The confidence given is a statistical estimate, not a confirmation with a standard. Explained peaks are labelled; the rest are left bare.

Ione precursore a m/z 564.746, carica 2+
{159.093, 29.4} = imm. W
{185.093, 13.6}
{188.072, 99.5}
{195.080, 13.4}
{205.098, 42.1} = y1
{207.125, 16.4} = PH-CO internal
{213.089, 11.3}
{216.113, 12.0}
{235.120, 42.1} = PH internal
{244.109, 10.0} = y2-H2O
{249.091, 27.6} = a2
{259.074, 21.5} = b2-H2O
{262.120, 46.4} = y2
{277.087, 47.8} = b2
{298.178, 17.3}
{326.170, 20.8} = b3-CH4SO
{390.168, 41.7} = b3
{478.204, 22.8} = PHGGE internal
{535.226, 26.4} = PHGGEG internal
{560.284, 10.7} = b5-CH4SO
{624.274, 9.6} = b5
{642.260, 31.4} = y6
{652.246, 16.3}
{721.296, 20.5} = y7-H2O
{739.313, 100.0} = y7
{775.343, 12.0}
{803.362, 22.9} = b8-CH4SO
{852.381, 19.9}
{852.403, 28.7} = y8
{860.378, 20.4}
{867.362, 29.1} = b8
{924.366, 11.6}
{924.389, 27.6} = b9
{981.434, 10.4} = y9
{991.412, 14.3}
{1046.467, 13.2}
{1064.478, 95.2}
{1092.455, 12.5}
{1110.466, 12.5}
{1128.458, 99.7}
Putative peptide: M(ox)ELPHGGEGW
Estimated confidence: 99%
Molecular formula: C49H69N13O16S
Calculated monoisotopic mass: 1127.4706 Da
Explained intensity: 58%
Bond coverage: 7 of 9
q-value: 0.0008
Protein's organism: Homo sapiens

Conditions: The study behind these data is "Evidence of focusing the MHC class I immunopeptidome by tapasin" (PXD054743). Species: Homo sapiens. The sample: strain: LCL 721.220; material: B-lymphoblast cell line; genotype: HLA-B*44:02 with tapasin; extract: MHC class I immunoaffinity purified peptides, acid eluted; fraction: 8. Digestion: none; peptides measured without protease treatment. Instrument used: TripleTOF 5600.